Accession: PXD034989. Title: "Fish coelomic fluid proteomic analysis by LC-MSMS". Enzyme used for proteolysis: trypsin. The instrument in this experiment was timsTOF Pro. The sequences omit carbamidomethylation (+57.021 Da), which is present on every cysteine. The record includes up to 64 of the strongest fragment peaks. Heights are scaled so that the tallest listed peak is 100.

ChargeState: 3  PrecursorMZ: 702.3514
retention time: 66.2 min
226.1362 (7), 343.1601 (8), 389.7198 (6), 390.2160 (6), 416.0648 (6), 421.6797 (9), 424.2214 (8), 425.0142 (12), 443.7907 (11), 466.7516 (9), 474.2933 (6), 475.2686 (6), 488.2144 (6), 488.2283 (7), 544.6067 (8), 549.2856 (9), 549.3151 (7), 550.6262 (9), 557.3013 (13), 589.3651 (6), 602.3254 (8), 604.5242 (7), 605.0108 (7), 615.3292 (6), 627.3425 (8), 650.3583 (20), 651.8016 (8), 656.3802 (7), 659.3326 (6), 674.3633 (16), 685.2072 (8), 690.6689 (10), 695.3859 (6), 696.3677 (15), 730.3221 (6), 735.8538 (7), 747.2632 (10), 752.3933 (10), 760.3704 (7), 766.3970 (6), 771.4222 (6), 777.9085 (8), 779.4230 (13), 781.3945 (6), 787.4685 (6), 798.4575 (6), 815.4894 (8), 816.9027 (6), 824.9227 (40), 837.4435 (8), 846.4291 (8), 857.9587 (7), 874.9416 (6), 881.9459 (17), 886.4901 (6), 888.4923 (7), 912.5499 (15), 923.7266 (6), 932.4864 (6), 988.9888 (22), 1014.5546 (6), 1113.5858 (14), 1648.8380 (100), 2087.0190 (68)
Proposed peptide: QDVNPFGPHPETLAQELGR
Conf.: probable
Modified residues: none
Chemical formula: C92H141N27O30
Error: -0.7 ppm
Share of listed intensity explained: 31%
Cleavages seen: 5 of 18
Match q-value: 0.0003
Neutral mass: 2104.032 Da
Order not shown by the fragments: D2-V3, P5-H9, P10-A14, Q15-R19
Annotation:
226.1362 (7) [unassigned], 343.1601 (8) [b3], 389.7198 (6) [unassigned], 390.2160 (6) [unassigned], 416.0648 (6) [unassigned], 421.6797 (9) [unassigned], 424.2214 (8) [unassigned], 425.0142 (12) [unassigned], 443.7907 (11) [unassigned], 466.7516 (9) [unassigned], 474.2933 (6) [unassigned], 475.2686 (6) [unassigned], 488.2144 (6) [b9-NH3++], 488.2283 (7) [unassigned], 544.6067 (8) [unassigned], 549.2856 (9) [unassigned], 549.3151 (7) [unassigned], 550.6262 (9) [unassigned], 557.3013 (13) [y10++], 589.3651 (6) [unassigned], 602.3254 (8) [y5], 604.5242 (7) [unassigned], 605.0108 (7) [unassigned], 615.3292 (6) [unassigned], 627.3425 (8) [unassigned], 650.3583 (20) [unassigned], 651.8016 (8) [unassigned], 656.3802 (7) [unassigned], 659.3326 (6) [unassigned], 674.3633 (16) [unassigned], 685.2072 (8) [unassigned], 690.6689 (10) [unassigned], 695.3859 (6) [unassigned], 696.3677 (15) [unassigned], 730.3221 (6) [unassigned], 735.8538 (7) [unassigned], 747.2632 (10) [unassigned], 752.3933 (10) [unassigned], 760.3704 (7) [unassigned], 766.3970 (6) [unassigned], 771.4222 (6) [unassigned], 777.9085 (8) [unassigned], 779.4230 (13) [unassigned], 781.3945 (6) [unassigned], 787.4685 (6) [unassigned], 798.4575 (6) [unassigned], 815.4894 (8) [unassigned], 816.9027 (6) [unassigned], 824.9227 (40) [y15++], 837.4435 (8) [unassigned], 846.4291 (8) [unassigned], 857.9587 (7) [unassigned], 874.9416 (6) [unassigned], 881.9459 (17) [y16++], 886.4901 (6) [unassigned], 888.4923 (7) [unassigned], 912.5499 (15) [unassigned], 923.7266 (6) [unassigned], 932.4864 (6) [unassigned], 988.9888 (22) [y18++], 1014.5546 (6) [unassigned], 1113.5858 (14) [y10], 1648.8380 (100) [y15], 2087.0190 (68) [unassigned]